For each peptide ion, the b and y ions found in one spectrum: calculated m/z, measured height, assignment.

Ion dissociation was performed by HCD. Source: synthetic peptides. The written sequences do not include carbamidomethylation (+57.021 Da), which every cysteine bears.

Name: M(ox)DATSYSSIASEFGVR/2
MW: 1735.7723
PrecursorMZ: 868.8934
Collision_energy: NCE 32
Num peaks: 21
175.1190 186 y1
263.0696 890 b2
274.1874 31 y2
331.2088 136 y3
334.1067 767 b3
435.1544 195 b4
478.2773 250 y4
522.1865 43 b5
607.3198 105 y5
685.2498 29 b6
694.3519 348 y6
765.3890 654 y7
772.2818 13 b7
878.4730 251 y8
965.5051 490 y9
1052.5371 999 y10
1215.6005 585 y11
1302.6324 699 y12
1403.6802 517 y13
1474.7173 138 y14
1589.7441 32 y15

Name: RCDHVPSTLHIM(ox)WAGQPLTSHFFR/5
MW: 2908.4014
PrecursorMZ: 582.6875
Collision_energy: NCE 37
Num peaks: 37
175.1190 94 y1
285.1161 508 b4++
303.6610 80 y4++
317.1390 18 b2
322.1874 76 y2
334.6503 97 b5++
347.1770 29 y5++
397.7008 57 y6++
426.6927 7 b7++
432.1660 551 b3
454.2429 29 y7++
469.2558 144 y3
477.2165 10 b8++
488.5676 55 b12+++
502.7693 147 y8++
533.7585 13 b9++
550.5941 23 b13+++
569.2249 999 b4
574.2731 12 b14+++
593.2802 22 b15+++
602.2880 37 b10++
606.3147 139 y4
658.8300 24 b11++
668.2933 196 b5
693.3467 215 y5
732.3477 59 b12++
794.3944 432 y6
825.3874 13 b13++
860.9059 11 b14++
907.4785 109 y7
953.4460 20 b16++
1004.5312 397 y8
1066.5099 30 b9
1132.5898 15 y9
1189.6113 42 y10
1239.6287 12 y21++
1260.6484 14 y11

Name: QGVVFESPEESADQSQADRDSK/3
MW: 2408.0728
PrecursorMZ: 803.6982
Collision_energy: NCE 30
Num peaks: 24
147.1128 109 y1
186.0873 376 b2
234.1448 447 y2
285.1557 999 b3
384.2242 100 b4
505.2729 144 y4
517.7467 40 y9++
620.2998 126 y5
654.2947 67 y12++
691.3369 166 y6
718.8160 47 y13++
819.3955 69 y7
831.8637 615 y15++
875.3798 580 y16++
906.4276 218 y8
939.9010 191 y17++
1013.4352 376 y18++
1034.4861 184 y9
1062.9695 203 y19++
1112.5037 54 y20++
1149.5131 128 y10
1220.5502 77 y11
1307.5822 113 y12
1436.6248 93 y13

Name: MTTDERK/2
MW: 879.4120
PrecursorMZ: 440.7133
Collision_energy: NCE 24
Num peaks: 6
147.1128 636 y1
303.2139 494 y2
334.1431 200 b3
449.1701 86 b4
547.2834 999 y4
734.3138 180 b6

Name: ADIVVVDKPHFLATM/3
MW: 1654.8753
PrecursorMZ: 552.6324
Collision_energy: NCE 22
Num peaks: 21
150.0583 999 y1
187.0713 138 b2
251.1060 372 y2
300.1554 260 b3
322.1431 17 y3
399.2238 231 b4
469.2713 30 b9++
498.2922 210 b5
530.2682 19 y9++
537.8007 31 b10++
579.8024 91 y10++
597.3607 102 b6
611.3350 127 b11++
629.3367 244 y11++
667.8770 253 b12++
678.8708 315 y12++
703.3956 959 b13++
712.3876 39 b7
735.4129 242 y13++
753.9194 959 b14++
792.9263 66 y14++

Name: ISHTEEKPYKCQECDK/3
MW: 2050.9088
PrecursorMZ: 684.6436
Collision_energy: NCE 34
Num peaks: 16
147.1128 302 y1
201.1234 130 b2
262.1397 171 y2
338.1823 153 b3
422.1704 254 y3
551.2130 136 y4
614.2603 362 y9++
678.3077 191 y10++
807.3503 277 y12++
839.3022 621 y6
857.8742 999 y13++
926.4036 298 y14++
967.3972 321 y7
969.9197 125 y15++
1130.4604 140 y8
1227.5133 830 y9